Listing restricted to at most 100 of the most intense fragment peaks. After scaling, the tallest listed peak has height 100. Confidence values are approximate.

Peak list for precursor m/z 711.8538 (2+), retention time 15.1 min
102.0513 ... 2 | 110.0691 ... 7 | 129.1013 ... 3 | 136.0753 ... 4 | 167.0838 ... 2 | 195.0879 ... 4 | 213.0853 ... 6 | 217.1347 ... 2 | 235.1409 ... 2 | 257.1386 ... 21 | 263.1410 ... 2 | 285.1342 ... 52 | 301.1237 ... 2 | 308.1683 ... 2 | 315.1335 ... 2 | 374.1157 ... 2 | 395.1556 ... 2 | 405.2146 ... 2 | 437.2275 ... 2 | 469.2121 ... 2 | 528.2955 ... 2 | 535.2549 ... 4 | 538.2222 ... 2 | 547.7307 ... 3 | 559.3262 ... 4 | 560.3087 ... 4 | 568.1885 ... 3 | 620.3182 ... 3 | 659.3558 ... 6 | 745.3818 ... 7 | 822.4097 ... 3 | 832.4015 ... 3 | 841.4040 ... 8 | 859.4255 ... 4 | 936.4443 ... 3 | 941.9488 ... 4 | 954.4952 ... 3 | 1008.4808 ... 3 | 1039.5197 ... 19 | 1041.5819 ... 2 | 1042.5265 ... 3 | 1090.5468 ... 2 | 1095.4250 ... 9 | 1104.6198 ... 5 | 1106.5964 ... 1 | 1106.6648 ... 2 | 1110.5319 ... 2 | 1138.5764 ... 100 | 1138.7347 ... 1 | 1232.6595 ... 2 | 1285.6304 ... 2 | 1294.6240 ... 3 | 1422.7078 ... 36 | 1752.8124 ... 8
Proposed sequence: HFPSINTAASYSK [good, 90%]
Mods: none; Molecular formula: C64H95N17O20; Calculated monoisotopic mass: 1421.6939 Da; Precursor error: -0.6 ppm; Matched intensity: 62%; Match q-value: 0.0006; Residues the ladder does not order: P3-S4, N6-K13
Assigned peaks: 110.0691 [immonium H]; 129.1013 [y1-H2O]; 136.0753 [immonium Y]; 257.1386 [a2]; 285.1342 [b2]; 469.2121 [b4]; 841.4040 [y8]; 954.4952 [y9]; 1008.4808 [b10-H2O]; 1138.5764 [y11]; 1285.6304 [y12]; 1422.7078 [parent]

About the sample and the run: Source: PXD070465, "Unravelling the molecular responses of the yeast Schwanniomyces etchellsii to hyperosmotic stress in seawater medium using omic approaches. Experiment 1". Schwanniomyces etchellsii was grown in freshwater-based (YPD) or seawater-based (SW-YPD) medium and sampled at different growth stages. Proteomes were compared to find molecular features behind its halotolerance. Sample conditions: organism: Schwanniomyces etchellsii; strain: CECT 11406; material: yeast cells. Protein digestion was performed with trypsin. The spectra were recorded on TripleTOF 6600+.